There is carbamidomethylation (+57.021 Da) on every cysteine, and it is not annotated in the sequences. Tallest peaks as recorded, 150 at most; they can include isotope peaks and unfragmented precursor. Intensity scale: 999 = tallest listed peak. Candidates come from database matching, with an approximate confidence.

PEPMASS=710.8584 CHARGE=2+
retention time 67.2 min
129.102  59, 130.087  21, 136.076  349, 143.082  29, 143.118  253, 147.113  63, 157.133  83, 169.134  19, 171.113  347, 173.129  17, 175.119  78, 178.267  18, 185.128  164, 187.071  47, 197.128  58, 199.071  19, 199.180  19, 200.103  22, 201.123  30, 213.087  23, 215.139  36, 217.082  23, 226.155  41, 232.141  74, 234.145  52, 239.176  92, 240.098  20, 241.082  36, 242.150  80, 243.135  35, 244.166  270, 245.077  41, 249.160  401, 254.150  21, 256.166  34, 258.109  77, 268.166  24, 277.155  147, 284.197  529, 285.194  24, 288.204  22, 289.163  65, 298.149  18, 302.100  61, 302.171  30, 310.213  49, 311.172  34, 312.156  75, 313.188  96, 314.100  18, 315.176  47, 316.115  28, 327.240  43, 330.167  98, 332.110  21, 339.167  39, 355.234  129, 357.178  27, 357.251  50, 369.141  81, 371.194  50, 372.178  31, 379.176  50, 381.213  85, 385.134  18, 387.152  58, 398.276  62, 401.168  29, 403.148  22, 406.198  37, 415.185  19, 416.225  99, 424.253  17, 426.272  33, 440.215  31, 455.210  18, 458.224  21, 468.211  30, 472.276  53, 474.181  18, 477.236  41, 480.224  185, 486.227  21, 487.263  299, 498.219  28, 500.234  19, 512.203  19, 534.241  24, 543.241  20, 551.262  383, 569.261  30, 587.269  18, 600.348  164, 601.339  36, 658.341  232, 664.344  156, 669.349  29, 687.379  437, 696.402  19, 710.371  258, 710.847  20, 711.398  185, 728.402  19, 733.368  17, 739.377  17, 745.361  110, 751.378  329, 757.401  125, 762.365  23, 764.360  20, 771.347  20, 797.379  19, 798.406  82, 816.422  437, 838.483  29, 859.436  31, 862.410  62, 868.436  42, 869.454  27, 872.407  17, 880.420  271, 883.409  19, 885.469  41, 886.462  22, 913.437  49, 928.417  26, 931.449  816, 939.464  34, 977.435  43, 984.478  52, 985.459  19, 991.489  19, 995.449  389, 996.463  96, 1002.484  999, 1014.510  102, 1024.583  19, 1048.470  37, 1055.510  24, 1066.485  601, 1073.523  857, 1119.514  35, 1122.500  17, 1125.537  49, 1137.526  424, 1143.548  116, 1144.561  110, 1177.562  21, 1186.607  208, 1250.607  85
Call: GILAADESIATM[Oxidation]GR (99%)
PTMs: oxidation on M12 | Precursor error: -0.4 ppm | Explained intensity: 62% | Bond coverage: 12 of 13 | From protein: Fructose-bisphosphate aldolase (g.28722, A0A1B6FL84) | Residues: 30-43 | Neutral mass: 1419.702 Da | Order taken from the database: G1-I2
Interpreted peaks:
- 143.12: a2+
- 171.11: b2+
- 175.12: y1+
- 232.14: y2+
- 256.17: int(LAA)
- 258.11: int(AAD)
- 284.20: b3+
- 312.16: int(ESI-H2O)
- 314.10: int(DES-H2O)
- 315.18: y3-CH4SO+
- 316.12: int(ADE)
- 327.24: a4+
- 330.17: int(ESI)
- 332.11: int(DES)
- 355.23: b4+
- 371.19: int(LAAD)
- 379.18: y3+
- 387.15: int(AADE)
- 398.28: a5+
- 403.15: int(ADES)
- 416.23: y4-CH4SO+
- 426.27: b5+
- 480.22: y4+
- 487.26: y5-CH4SO+
- 551.26: y5+
- 569.26: y11++
- 600.35: y6-CH4SO+
- 664.34: y6+
- 687.38: y7-CH4SO+
- 733.37: y7-H2O+
- 751.38: y7+
- 816.42: y8-CH4SO+
- 862.41: y8-H2O+
- 880.42: y8+
- 931.45: y9-CH4SO+
- 977.44: y9-H2O+
- 995.45: y9+
- 1002.48: y10-CH4SO+
- 1048.47: y10-H2O+
- 1066.49: y10+
- 1073.52: y11-CH4SO+
- 1119.51: y11-H2O+
- 1137.53: y11+
- 1186.61: y12-CH4SO+
- 1250.61: y12+
Looks chimeric with: YLEEQVGEDLPK/2 at m/z 710.35, with y1+ 147.11, y2+ 244.17, b2+ 277.16, y3+ 357.25, b3+ 406.20, y4+ 472.28, y6+ 658.34, b6+ 762.37, y8+ 885.47, y9+ 1014.51, y10+ 1143.55

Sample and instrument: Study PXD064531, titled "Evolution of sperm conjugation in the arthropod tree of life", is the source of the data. The sample: organism: Cuerna striata; material: spermatostyles (pooled from several males); extract: SDS-PAGE gel slice, in-gel tryptic digest; fraction: gel slice 2. Digestion: trypsin. Note that the instrument was Orbitrap Fusion Lumos.